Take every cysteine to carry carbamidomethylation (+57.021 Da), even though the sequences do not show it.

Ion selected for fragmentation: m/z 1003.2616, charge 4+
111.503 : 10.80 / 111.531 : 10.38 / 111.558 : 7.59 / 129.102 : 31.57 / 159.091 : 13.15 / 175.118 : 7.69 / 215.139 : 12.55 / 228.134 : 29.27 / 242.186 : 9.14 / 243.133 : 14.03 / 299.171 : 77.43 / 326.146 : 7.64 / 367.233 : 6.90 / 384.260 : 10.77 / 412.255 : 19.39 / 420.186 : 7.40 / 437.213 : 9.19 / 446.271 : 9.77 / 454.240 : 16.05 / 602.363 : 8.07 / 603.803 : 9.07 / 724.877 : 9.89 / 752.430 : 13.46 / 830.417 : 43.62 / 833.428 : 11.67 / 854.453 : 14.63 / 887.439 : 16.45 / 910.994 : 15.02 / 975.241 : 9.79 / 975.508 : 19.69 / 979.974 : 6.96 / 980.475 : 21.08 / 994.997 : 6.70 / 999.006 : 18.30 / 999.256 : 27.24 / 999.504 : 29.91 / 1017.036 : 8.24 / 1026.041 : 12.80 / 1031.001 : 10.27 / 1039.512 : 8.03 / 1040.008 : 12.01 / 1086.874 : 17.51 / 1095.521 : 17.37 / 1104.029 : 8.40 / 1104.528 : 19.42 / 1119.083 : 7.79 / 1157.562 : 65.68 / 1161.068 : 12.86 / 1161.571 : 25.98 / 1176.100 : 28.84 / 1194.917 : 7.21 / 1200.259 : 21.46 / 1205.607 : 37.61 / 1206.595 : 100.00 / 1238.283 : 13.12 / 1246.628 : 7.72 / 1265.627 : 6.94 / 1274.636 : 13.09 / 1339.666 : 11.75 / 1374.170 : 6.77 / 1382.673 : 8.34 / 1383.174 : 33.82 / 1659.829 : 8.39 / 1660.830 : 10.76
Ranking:
* LNALKPDNRIESEGGLIETWNPNNKPFQ[+0.9840]CAGVALSR	0.55
* LNALKPDNRIESEGGLIETWNPNN[+0.9840]KPFQCAGVALSR	0.30
* LNALKPDNRIESEGGLIETWNPN[+0.9840]NKPFQCAGVALSR	0.15
Source protein: Glycinin G1 (GY1, P04776)
Location: 36-71
Precursor neutral mass: 4009.017 Da
What each peak is for the first candidate: 1206.60 (y11), 299.17 (b3), 1157.56 (y31+++), 830.42 (y15++), 999.50 (parent-NH3++++ M+2), 228.13 (b2), 1176.10 (b21++), 999.26 (parent-NH3++++ M+1), 1200.26 (y32+++), 980.48 (y17++), 975.51 (b18++), 412.26 (b4), 999.01 (parent-NH3++++), 1086.87 (y29+++), 1095.52 (y19++), 887.44 (y16++), 454.24 (internal PNNK), 910.99 (b17++), 854.45 (b16++), 243.13 (internal IE), 752.43 (b7), 159.09 (Imm-W), 1026.04 (b19++), 215.14 (internal IE-CO), 833.43 (y8), 384.26 (a4), 1660.83 (y15 M+1), 1031.00 (y18++), 446.27 (y4), 242.19 (internal LK), 603.80 (y11++), 1659.83 (y15), 1017.04 (b19-H2O++), 602.36 (y6), 1119.08 (b20++), 175.12 (y1), 326.15 (internal NPN), 1265.63 (y23++)

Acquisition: Sample details: organism: Glycine max; material: soybean protein isolate; extract: alkaline extraction, acid precipitation, soluble at pH 7.2, ultrafiltration 3 kDa. Protease for the digest: trypsin. The instrument was Orbitrap Exploris 480, and the fragmentation method was HCD.